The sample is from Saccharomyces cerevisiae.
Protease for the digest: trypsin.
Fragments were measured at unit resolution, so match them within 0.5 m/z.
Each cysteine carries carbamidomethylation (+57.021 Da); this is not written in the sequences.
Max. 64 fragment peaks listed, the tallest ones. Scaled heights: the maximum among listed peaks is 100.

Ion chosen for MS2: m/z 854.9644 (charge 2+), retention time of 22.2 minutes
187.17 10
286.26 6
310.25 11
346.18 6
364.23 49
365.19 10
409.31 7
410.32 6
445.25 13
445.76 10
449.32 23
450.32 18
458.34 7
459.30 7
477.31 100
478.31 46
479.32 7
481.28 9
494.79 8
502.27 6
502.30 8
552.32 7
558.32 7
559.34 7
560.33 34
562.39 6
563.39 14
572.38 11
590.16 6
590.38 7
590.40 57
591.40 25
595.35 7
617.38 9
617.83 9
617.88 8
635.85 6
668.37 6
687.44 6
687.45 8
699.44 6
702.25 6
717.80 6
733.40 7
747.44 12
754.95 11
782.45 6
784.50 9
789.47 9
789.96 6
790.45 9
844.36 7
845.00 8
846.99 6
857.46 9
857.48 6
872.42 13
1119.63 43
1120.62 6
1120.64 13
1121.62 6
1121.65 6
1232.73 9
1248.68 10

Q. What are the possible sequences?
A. ISYLLPPQSHDLNVL - almost certain, 99%

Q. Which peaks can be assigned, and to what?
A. b4 477.31, b5 590.40, b3 364.23, y10 1119.63, y10^2 560.33, b5 13C 591.40, a4 449.32, y13^2 754.95, b5-18 572.38, b3 13C 365.19, b7 784.50, y11 1232.73, b14^2 or y14-18^2 789.47, b6 687.45, y4 458.34, b3-18 346.18, y10 13C 1120.62, a5 562.39

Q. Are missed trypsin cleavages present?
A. There are none.

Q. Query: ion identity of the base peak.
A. Peak at m/z 477.31, assigned b4: the first 4 residues (ISYL), charge 1+.

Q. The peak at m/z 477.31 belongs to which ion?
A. The signal at m/z 477.31 is annotated b4: the first 4 residues (ISYL), charge 1+.